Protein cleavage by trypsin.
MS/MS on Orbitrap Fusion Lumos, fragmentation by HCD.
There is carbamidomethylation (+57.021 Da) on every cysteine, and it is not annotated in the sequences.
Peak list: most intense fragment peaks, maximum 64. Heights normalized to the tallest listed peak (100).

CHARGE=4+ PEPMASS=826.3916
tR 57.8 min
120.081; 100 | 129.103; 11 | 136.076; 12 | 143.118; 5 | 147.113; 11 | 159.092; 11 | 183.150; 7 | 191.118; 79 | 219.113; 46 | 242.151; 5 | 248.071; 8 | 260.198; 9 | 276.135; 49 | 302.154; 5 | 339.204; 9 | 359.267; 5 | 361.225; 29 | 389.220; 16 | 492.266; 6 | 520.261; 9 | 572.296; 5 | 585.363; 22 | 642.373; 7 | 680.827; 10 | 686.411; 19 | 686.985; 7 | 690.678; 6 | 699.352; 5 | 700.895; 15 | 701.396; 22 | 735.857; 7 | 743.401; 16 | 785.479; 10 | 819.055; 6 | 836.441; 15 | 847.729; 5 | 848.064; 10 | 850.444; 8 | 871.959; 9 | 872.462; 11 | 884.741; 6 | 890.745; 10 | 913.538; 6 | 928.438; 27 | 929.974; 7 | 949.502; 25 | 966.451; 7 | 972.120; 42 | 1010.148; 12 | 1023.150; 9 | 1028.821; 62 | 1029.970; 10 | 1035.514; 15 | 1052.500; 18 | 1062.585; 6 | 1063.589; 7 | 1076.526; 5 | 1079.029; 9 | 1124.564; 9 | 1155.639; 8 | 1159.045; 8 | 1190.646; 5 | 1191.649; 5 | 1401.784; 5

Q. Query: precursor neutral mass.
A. 3301.537 Da [(m/z − 1.00728) × 4].

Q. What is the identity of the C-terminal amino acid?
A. The residue is lysine (K).

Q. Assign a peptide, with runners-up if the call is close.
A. FAGLMIESHCSPDDAWSDKNQQVTPEVLK (0.99)

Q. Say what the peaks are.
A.
- imm F, 120.08
- y1-18, 129.10
- y1, 147.11
- imm W, 159.09
- a2, 191.12
- b2, 219.11
- AGL internal, 242.15
- CS internal, 248.07
- y2, 260.20
- b3, 276.14
- GLM internal, 302.15
- y3, 359.27
- a4, 361.23
- b4, 389.22
- a5, 492.27
- b5, 520.26
- y5, 585.36
- y11(2+), 642.37
- y6, 686.41
- y18(3+), 690.68
- y13(2+), 743.40
- y7, 785.48
- y14(2+), 836.44
- y22(3+), 847.73
- y22(3+)+i, 848.06
- y15(2+), 871.96
- y15(2+)+i, 872.46
- y23(3+), 890.75
- y8, 913.54
- y24(3+), 928.44
- y25(3+), 972.12
- y27(3+), 1028.82
- y18(2+), 1035.51
- y28(3+), 1052.50
- y19(2+), 1079.03
- y10, 1155.64
- y20(2+), 1159.05